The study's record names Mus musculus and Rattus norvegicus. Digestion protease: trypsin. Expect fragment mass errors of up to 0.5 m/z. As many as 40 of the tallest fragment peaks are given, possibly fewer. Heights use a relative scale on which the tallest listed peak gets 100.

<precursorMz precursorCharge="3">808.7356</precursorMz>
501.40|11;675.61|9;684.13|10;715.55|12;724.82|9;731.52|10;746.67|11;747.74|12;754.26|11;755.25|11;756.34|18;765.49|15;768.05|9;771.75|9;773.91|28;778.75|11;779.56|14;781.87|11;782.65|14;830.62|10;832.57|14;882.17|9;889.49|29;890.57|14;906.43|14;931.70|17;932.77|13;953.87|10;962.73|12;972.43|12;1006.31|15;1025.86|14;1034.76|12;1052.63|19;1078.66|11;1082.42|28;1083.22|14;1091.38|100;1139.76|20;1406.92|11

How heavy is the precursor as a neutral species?
2423.185 Da, the result of (m/z minus 1.00728) times 3.

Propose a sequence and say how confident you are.
KFVVQDDPNTSDFTDTISGIPK
Assignment confidence: very strong, 99%

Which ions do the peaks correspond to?
y5 = 501.40, y7 = 715.55, b13^2 = 747.74, y8 = 830.62, b7 = 832.57, y9 = 931.70, y9 isotope = 932.77, b17^2 = 962.73, b18^2 = 1006.31, y19^2 or b19-H2O^2 = 1025.86, b19^2 = 1034.76, y10 = 1078.66, b20^2 = 1091.38, b21^2 or y21-H2O^2 = 1139.76

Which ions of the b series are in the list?
b7, b13, b17, b18, b19 and b20.